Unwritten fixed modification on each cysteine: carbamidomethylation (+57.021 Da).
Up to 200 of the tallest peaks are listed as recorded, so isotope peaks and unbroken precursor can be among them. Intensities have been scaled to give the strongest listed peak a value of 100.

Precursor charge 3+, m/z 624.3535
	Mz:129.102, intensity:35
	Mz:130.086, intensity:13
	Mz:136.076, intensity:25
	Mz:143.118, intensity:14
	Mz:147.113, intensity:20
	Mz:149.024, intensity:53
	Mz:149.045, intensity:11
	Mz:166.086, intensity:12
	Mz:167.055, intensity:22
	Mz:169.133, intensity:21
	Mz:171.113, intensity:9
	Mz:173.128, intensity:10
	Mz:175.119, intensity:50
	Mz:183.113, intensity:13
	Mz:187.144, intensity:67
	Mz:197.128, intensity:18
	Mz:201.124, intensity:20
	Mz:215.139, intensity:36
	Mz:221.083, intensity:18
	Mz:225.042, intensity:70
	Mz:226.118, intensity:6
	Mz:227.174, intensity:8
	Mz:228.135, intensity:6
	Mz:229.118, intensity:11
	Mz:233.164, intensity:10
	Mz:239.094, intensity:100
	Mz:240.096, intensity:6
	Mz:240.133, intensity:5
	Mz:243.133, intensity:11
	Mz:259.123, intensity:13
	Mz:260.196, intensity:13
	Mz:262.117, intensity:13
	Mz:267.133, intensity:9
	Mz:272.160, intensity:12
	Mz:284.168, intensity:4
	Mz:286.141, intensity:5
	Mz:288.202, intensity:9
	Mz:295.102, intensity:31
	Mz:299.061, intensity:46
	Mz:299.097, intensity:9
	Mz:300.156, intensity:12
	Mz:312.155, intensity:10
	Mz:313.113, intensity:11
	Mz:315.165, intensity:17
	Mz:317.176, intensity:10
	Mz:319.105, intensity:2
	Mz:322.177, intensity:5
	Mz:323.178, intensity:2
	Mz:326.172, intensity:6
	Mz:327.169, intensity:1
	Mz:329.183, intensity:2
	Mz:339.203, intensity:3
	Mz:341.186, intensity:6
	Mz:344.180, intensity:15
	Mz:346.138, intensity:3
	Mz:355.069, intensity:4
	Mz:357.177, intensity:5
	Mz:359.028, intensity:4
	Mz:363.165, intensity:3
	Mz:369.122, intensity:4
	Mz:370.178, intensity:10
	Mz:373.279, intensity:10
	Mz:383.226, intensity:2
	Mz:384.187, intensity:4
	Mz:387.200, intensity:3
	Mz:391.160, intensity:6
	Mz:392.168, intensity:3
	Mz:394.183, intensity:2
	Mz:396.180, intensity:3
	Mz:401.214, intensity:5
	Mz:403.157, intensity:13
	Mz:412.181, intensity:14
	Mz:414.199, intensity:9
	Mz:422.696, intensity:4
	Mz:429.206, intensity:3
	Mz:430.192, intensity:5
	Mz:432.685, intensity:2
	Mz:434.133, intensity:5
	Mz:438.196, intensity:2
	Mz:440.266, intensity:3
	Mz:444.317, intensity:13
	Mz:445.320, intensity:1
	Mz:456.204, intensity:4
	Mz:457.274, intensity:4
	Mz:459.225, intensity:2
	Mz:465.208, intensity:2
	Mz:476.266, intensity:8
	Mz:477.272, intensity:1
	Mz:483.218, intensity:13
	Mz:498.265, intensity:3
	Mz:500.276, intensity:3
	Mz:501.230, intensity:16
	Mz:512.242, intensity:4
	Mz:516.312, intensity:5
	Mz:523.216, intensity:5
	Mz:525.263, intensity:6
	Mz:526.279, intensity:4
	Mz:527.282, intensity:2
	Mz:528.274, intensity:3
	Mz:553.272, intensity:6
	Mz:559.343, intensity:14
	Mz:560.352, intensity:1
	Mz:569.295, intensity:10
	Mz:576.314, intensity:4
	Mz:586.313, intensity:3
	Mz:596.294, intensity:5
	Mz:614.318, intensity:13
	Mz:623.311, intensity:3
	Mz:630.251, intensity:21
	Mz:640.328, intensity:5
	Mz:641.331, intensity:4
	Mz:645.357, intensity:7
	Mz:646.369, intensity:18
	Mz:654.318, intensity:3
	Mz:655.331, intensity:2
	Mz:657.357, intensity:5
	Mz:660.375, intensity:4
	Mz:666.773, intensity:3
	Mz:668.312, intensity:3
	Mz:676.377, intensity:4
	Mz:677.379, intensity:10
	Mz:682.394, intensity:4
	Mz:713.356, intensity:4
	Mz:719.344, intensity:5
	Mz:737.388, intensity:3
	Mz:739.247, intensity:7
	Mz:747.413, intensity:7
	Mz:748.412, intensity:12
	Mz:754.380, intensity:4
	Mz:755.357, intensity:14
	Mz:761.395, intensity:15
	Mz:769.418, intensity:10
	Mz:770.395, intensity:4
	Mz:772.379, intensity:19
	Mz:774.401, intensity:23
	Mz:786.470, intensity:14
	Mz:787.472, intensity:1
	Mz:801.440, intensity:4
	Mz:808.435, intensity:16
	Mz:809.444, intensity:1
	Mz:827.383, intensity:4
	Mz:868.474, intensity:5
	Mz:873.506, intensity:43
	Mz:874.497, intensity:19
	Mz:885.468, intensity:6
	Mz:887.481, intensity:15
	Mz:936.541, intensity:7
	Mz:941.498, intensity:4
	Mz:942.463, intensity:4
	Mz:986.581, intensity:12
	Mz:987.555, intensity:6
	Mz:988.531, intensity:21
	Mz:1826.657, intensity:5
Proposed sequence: TLELSNNLISGGLDALLK
Est. probability: 0.99
Modified residues: none
Formula: C82H143N21O28
Monoisotopic mass: 1870.0411 Da
Precursor mass error: -1.3 ppm
Matched intensity: 26%
Cleavages seen: 11 of 17
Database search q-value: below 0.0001
Residues the ladder does not order: T1-L2, L4-N7, G11-L13
Identified fragments: 187.144 -> y3 2+, 873.506 -> y9, 215.139 -> b2, 129.102 -> y1-H2O, 147.113 -> y1, 772.379 -> b7, 197.128 -> b2-H2O, 315.165 -> internal-LSN, 344.180 -> b3, 559.343 -> y5, 755.357 -> b7-NH3, 786.470 -> y8, 130.086 -> y1-NH3, 444.317 -> y4, 260.196 -> y2, 986.581 -> y10, 300.156 -> internal-LDA, 373.279 -> y3, 885.468 -> b8, 326.172 -> b3-H2O, 228.135 -> internal-GGL, 286.141 -> internal-GLD, 357.177 -> internal-GLDA, 640.328 -> b6-H2O, 526.279 -> b5-H2O, 754.380 -> b7-H2O, 641.331 -> b6-H2O 13C, 429.206 -> internal-LSNN, 527.282 -> b5-H2O 13C, 445.320 -> y4 13C, 787.472 -> y8 13C

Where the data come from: The sample comes from Schistosoma mansoni. Sample details: material: male posterior third (back end); time: adult, 45 days after mouse infection; sex: male. Digestion was done with trypsin.